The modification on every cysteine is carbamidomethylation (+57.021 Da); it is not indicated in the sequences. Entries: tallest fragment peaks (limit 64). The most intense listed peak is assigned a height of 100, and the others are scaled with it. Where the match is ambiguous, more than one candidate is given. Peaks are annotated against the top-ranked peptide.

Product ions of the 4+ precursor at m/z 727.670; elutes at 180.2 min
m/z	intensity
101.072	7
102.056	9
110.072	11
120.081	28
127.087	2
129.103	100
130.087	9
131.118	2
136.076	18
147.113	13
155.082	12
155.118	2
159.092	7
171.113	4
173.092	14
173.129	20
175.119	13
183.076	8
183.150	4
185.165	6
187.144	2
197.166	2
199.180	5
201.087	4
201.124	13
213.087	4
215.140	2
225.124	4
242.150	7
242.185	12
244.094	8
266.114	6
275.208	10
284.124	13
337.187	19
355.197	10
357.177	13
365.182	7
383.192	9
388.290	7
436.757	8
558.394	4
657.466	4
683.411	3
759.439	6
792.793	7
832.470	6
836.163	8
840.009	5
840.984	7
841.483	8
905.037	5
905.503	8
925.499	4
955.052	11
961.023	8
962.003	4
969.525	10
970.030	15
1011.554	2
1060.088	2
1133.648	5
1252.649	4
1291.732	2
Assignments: {"101.072": "immonium Q", "102.056": "a1", "129.103": "y1-H2O", "130.087": "y1-NH3", "147.113": "y1", "173.092": "a2", "183.076": "b2-H2O", "201.087": "b2", "275.208": "y2", "284.124": "b3-H2O", "357.177": "int(IQD)", "383.192": "b4-H2O", "388.290": "y3", "558.394": "y5", "657.466": "y6", "836.163": "y22^3", "840.009": "y15^2", "955.052": "y17^2"}
Potential peptides:
1. EATVIQDLKTELLQRPGIEDVAVLKK selected as M+1	0.90
Monoisotopic mass: 2905.6488 Da | Bonds covered: 9 of 25 | Species: Homo sapiens | Precursor neutral mass: 2906.651 Da (M+1 peak) | Residues whose order the peaks leave open: E1-A2, T3-V4, I5-K9, T10-E11, L12-D20, A22-V23

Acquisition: The sample comes from Homo sapiens. Recorded for this sample: material: primary fibroblasts; treatment: untreated control; extract: cytoplasmic fraction; method: LC-MS/MS data-dependent, Q Exactive, label-free. Proteins were digested with trypsin. MS/MS fragmentation: HCD.